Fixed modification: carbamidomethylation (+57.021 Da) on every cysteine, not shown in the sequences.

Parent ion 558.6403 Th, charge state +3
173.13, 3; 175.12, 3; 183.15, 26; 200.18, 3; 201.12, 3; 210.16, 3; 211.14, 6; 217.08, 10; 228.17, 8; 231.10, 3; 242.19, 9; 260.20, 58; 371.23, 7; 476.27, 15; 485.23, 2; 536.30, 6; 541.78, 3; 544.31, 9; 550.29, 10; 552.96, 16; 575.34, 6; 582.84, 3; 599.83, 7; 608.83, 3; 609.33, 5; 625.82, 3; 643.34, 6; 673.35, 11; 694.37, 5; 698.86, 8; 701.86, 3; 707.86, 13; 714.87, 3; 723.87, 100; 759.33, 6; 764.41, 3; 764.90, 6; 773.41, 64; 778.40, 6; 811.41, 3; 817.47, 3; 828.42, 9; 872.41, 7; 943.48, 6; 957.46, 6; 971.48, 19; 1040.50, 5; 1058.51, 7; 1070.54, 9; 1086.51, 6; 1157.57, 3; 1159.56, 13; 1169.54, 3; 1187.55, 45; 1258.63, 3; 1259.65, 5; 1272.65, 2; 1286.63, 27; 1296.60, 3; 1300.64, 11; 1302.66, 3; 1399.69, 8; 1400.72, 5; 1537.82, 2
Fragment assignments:
y(2) +LK 260.20
y(4) +SE 476.27
y(5) +V 575.34
y(7) +EL 817.47
y(9) 2+ +NR 544.31
y(10) 2+ +E 608.83
y(11) 2+ +E 673.35
y(12) 2+ +T 723.87
y(13) 2+ +V 773.41
b(2) +KV 228.17
b(9) 2+ 550.29
b(10) 2+ +V 599.83
b(11) 2+ +S 643.34
b(12) 2+ +E 707.86
b(13) 2+ +L 764.41
y(2)-H2O 242.19
y(3)-H2O 371.23
y(12)-H2O 2+ 714.87
y(13)-NH3 2+ 764.90
b(2)-H2O 210.16
b(2)-NH3 211.14
b(8)-NH3 2+ 485.23
b(9)-NH3 2+ 541.78
b(12)-H2O 2+ 698.86
a(2) 200.18
prec-NH3 3+ 552.96
internal-VT-CO 173.13
internal-VT 201.12
internal-SE 217.08
internal-TE 231.10
y(10) 2+ 13C 609.33
Peptide call: KVTEENRELVSELK
Probability correct: 0.99
Mods: none
Elemental formula: C71H124N20O26
Monoisotopic mass: 1672.8996 Da
Bond coverage: 11 of 13
From protein: Thrombospondin-1 (Thbs1, P35441)
Organism: Mus musculus
Residues the ladder does not order: N6-R7, E8-L9

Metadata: The sample was prepared from Mus musculus. The sample: strain: conditionally immortalized mouse podocyte line; material: differentiated podocytes (cultured cells); treatment: dasatinib; dose: 2 µM; time: 1 h treatment; extract: phosphotyrosine immunoprecipitation, in-gel trypsin digest. Digestion of the proteins employed trypsin. Analysis was carried out on Q Exactive.